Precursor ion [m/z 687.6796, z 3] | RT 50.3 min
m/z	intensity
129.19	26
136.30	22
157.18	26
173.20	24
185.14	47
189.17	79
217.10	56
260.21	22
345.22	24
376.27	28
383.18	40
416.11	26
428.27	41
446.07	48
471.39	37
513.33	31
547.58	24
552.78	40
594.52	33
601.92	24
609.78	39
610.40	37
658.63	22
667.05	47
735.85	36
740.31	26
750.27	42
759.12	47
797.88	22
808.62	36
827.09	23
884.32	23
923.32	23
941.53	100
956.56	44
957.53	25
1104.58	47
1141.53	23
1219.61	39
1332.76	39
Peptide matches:
  SEQTVAIIDYGSGNLHSAAK (near certain, 99%)
PTMs: none; Precursor error: -0.2 ppm; Explained intensity: 61%; Protein: Imidazole glycerol phosphate synthase subunit HisH (hisH, A0A2N9ARJ9); Residues: 169-188; Organism: Methylorubrum extorquens
Peak labels: {"y1-H2O": 129.19, "b3(2+)": 173.20, "a2": 189.17, "b2": 217.10, "b3": 345.22, "y4": 376.27, "b4-H2O": 428.27, "y10(2+)": 471.39, "y5": 513.33, "y11(2+)": 552.78, "y12(2+)": 610.40, "y13-NH3(2+) or y19(3+)": 658.63, "y13(2+)": 667.05, "y7": 740.31, "y15(2+)": 759.12, "y16(2+)": 808.62, "y9": 884.32, "y18(2+)": 923.32, "y10": 941.53, "y11": 1104.58, "y12": 1219.61, "y13": 1332.76}

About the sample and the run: The analysed material came from Methylorubrum extorquens PA1. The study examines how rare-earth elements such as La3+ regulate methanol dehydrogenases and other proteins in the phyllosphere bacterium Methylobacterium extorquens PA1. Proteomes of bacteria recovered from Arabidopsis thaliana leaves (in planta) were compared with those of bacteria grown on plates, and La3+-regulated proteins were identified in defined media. Proteins were digested with trypsin. Acquisition: HCD on Orbitrap Fusion. Fragments were measured at unit resolution, so match them within 0.5 m/z.